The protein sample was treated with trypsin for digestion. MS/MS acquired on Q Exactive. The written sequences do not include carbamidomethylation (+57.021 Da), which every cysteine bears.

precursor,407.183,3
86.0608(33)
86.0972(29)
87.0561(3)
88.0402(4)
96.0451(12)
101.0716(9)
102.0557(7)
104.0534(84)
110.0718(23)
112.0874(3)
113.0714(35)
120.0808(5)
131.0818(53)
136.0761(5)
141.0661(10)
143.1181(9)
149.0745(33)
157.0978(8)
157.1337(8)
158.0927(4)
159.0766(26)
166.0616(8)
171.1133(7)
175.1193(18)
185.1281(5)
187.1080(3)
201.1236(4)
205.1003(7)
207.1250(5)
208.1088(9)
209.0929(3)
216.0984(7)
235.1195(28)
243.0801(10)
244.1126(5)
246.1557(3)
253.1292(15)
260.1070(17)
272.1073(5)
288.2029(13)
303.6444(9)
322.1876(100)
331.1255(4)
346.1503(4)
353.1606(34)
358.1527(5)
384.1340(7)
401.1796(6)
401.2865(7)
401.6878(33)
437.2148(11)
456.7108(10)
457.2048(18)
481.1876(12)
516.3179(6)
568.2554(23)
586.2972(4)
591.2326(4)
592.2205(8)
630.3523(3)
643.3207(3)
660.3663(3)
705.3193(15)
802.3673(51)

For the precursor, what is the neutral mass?
The value is 1218.527 Da, the product of (m/z − 1.00728) and 3.

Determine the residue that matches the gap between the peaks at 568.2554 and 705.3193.
The observed gap, 137.0639, agrees with the residue mass of histidine (H), 137.0589.

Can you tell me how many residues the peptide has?
Residues: 10.

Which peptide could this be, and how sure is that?
GTMQPHMDFR
Estimated confidence: 0.99

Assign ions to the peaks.
175.12 (y1+ +R), 322.19 (y2+ +F), 437.21 (y3+ +D), 568.26 (y4+ +M), 705.32 (y5+ +H), 353.16 (y5++), 802.37 (y6+ +P), 401.69 (y6++), 159.08 (b2+ +GT), 158.09 (y1-NH3+), 456.71 (y7-H2O++), 457.20 (y7-NH3++), 141.07 (b2-H2O+), 272.11 (b3-H2O+), 131.08 (a2+), 401.18 (precursor-H2O+++), 207.13 (int. PH-CO), 235.12 (int. PH), 260.11 (int. MQ), 384.13 (int. HMD), 481.19 (int. PHMD), 88.04 (imm(D)), 101.07 (imm(Q)), 104.05 (imm(M)), 110.07 (imm(H)), 112.09 (imm(R-NH3)), 120.08 (imm(F))
Probably co-isolated: NTDVEGSDIIR (3+), giving 216.10 (b2+), 288.20 (y2+), 331.13 (b3+), 401.29 (y3+), 516.32 (y4+), 660.37 (y6+)